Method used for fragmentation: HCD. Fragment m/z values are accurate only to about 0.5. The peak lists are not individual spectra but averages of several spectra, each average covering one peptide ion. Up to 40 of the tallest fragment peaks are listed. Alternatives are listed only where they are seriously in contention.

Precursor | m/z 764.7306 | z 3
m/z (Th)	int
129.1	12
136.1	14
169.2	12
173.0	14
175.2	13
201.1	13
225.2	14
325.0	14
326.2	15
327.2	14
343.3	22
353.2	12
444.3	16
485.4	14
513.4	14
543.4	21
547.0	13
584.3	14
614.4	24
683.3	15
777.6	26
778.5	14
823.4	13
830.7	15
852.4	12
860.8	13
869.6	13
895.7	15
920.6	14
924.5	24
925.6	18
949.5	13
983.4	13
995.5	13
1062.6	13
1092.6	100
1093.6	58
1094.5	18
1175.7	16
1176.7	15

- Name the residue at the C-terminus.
  R (arginine).

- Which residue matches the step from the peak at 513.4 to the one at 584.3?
  Measured gap 70.9 versus residue mass 71.0: a match to alanine (A).

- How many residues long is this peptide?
  Peptide length = 23 residues.

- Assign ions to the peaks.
  y1 +R (175.2) | y3 +PA (343.3) | y4 +T (444.3) | y5 +V (543.4) | y6 +A (614.4) | y7 +Y (777.6) | y8 +F (924.5) | y9 +A (995.5) | y10 +P (1092.6) | y10 2+ (547.0) | b2 +AE (201.1) | b6 (513.4) | b7 +A (584.3) | b8 +V (683.3) | y3-NH3 (326.2) | a2 (173.0) | imm. Y (136.1) | y7 iso1 (778.5) | y10 iso1 (1093.6)

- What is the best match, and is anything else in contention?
  AEGGVVAVFANNAPAFYAVTPAR, secure

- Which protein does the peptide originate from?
  Replication restart protein DnaT (dnaT, P0A8J2), residues 27 to 49.

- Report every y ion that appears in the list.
  y1, y3, y4, y5, y6, y7, y8, y9 and y10.

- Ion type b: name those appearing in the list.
  b2, b6, b7 and b8.